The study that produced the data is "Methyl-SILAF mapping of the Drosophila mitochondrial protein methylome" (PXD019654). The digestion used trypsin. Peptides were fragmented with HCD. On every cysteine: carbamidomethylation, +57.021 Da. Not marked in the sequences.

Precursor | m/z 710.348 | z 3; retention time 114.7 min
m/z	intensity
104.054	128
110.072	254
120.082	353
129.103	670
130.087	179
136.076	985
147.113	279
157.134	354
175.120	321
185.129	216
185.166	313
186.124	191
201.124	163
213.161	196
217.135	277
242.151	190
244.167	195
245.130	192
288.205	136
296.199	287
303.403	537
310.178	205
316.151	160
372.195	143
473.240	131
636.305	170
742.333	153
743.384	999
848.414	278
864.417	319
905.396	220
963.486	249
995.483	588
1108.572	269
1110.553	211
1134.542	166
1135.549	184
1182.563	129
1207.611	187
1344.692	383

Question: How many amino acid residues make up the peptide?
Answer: It has 16 residues.

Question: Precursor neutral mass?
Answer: Mass (neutral) 2128.022 Da, computed as (m/z − 1.00728) × 3.

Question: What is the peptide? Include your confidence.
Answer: QHIHENYPFVLDYYYK
P(correct): 0.99

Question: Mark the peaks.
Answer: y1+ 147.113, y2+ 310.178, y3+ 473.240, y4+ 636.305, y6+ 864.417, y7+ 963.486, y8+ 1110.553, y9+ 1207.611, y1-H2O+ 129.103, y1-NH3+ 130.087, b6-NH3+ 742.333, b7-NH3+ 905.396, immonium H 110.072, immonium F 120.082, immonium Y 136.076

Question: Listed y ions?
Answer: y1, y2, y3, y4, y6, y7, y8 and y9.

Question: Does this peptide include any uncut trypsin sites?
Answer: None were missed.

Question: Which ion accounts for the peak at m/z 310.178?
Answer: You are looking at y2+ at m/z 310.178, which corresponds to the last 2 residues (YK), charge 1+.